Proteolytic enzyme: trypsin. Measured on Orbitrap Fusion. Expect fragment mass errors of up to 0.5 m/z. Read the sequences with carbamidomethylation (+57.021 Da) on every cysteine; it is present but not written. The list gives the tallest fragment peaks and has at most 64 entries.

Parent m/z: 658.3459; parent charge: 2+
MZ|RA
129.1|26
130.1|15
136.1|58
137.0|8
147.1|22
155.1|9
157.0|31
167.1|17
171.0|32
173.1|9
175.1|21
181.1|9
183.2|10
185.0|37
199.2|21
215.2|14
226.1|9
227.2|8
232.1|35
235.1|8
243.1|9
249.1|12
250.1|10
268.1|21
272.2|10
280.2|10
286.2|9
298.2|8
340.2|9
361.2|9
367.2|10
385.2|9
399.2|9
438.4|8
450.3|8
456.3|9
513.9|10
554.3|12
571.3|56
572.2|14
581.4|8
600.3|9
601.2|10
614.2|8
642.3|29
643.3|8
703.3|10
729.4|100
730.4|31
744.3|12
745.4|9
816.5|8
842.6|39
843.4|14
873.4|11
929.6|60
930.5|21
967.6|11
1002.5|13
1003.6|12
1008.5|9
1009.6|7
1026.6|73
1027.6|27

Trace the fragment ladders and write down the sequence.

The precursor's neutral mass is 1314.677 Da, given m/z 658.3459 and charge 2+.

For the y series, read from the C-terminus and start from water plus a proton (19.018):
y1 175.1: +156.1 = R
y2 232.1: +57.0 = G
y3 361.2: +129.1 = E
y5 571.3: +210.1 = a gap that fits L/I + P (order open)
y6 642.3: +71.0 = A
y7 729.4: +87.1 = S
y8 842.6: +113.2 = L/I
y9 929.6: +87.0 = S
y10 1026.6: +97.0 = P
Interval from the last y ion to the full peptide (MH+): 289.1 = a gap that fits C(+57.02) + E (order open)

Together the steps give (289.1 Da)PSLSA(210.1 Da)EGR, with each open stretch written as its mass. Leu and Ile weigh the same, so both are written L.

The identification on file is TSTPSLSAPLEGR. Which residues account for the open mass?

The gap of 289.1 is TST, calculated 289.127.
The gap of 210.1 is PL, calculated 210.137.
Total: 1314.678 Da calculated, 1314.677 Da from the precursor.

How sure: 99%
Peak assignments:
171.0 → b2-H2O
175.1 → y1
215.2 → y2-NH3
232.1 → y2
272.2 → b3-H2O
361.2 → y3
513.9 → y10++
554.3 → y5-NH3
571.3 → y5
572.2 → y5 isotope
642.3 → y6
643.3 → y6 isotope
729.4 → y7
730.4 → y7 isotope
842.6 → y8
843.4 → y8 isotope
929.6 → y9
930.5 → y9 isotope
1026.6 → y10
1027.6 → y10 isotope